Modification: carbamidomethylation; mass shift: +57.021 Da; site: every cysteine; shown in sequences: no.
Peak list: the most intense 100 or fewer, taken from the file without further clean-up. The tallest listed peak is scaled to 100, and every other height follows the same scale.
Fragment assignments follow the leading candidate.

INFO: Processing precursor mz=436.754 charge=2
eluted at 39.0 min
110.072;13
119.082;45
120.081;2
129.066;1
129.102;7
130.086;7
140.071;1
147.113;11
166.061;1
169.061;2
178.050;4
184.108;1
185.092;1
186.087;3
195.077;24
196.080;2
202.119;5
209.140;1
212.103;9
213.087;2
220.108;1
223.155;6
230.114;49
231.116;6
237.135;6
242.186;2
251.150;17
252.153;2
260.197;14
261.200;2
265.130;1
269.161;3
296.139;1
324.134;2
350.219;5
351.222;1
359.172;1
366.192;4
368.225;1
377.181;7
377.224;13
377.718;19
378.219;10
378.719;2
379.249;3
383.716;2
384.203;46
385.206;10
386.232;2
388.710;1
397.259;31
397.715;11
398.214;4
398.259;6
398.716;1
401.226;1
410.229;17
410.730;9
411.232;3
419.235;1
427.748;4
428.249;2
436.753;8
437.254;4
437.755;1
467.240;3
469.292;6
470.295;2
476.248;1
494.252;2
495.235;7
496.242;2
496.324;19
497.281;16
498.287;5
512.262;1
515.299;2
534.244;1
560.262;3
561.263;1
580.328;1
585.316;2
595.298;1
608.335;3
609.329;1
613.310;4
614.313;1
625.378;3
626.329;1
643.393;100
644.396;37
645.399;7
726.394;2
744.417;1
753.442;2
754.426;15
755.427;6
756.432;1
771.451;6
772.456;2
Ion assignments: 147.11 y1 +K, 260.20 y2 +L, 397.26 y3 +H, 496.32 y4 +V, 643.39 y5 +F, 771.45 y6 +Q, 386.23 y6++, 230.11 b2 +TQ, 377.18 b3 +F, 476.25 b4 +V, 613.31 b5 +H, 726.39 b6 +L, 129.10 y1-H2O, 130.09 y1-NH3, 242.19 y2-H2O, 754.43 y6-NH3, 377.72 y6-NH3++, 212.10 b2-H2O, 213.09 b2-NH3, 359.17 b3-H2O, 595.30 b5-H2O, 202.12 a2, 585.32 a5, 427.75 precursor-H2O++, 436.75 precursor++, 209.14 VH-CO internal, 223.16 HL-CO internal, 237.14 VH internal, 251.15 HL internal, 350.22 VHL internal, 384.20 FVH internal, 512.26 QFVH internal, 110.07 imm(H), 120.08 imm(F), 231.12 b2 isotope, 252.15 HL internal isotope, 261.20 y2 isotope, 351.22 VHL internal isotope, 378.22 y6-NH3++ isotope, 378.72 y6-NH3++ 2nd isotope, 385.21 FVH internal isotope, 398.26 y3 isotope, 428.25 precursor-H2O++ isotope, 437.25 precursor++ isotope, 437.76 precursor++ 2nd isotope, 614.31 b5 isotope, 644.40 y5 isotope, 645.40 y5 2nd isotope, 755.43 y6-NH3 isotope, 756.43 y6-NH3 2nd isotope, 772.46 y6 isotope
Best hit: TQFVHLK
Probability correct: 99%
Modified residues: none
Chemical formula: C41H65N11O10
Bonds covered: 6 of 6
Source protein: PR domain zinc finger protein 1 (PRDM1, O75626)
Species: Homo sapiens

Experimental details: The sample was sourced from Homo sapiens. Peptide fragmentation: HCD.